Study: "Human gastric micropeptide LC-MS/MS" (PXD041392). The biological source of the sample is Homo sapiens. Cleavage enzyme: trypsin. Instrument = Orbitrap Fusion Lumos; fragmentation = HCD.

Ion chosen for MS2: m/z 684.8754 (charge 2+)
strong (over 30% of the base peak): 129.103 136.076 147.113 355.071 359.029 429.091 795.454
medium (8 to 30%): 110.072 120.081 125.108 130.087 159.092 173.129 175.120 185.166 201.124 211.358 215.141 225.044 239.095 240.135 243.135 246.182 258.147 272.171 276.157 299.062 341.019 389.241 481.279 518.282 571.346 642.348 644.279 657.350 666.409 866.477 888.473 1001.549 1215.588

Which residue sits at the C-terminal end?
Lysine, symbol K.

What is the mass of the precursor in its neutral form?
It is 1367.736 Da, since (m/z − 1.00728) × 2 gives that value.

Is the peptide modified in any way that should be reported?
Yes. The peptide carries the following: cyclisation to pyroglutamate on the N-terminus.

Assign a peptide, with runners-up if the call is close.
[Gln->pyro-Glu]-QQKLEQLELEK, confident

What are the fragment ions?
129.103 y1-H2O
130.087 y1-NH3
147.113 y1
258.147 y2-H2O
276.157 y2
389.241 y3
481.279 b4
518.282 y4
888.473 y7
1001.549 y8

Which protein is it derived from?
Protein FAM107B (FAM107B, Q9H098), residues 88 to 98.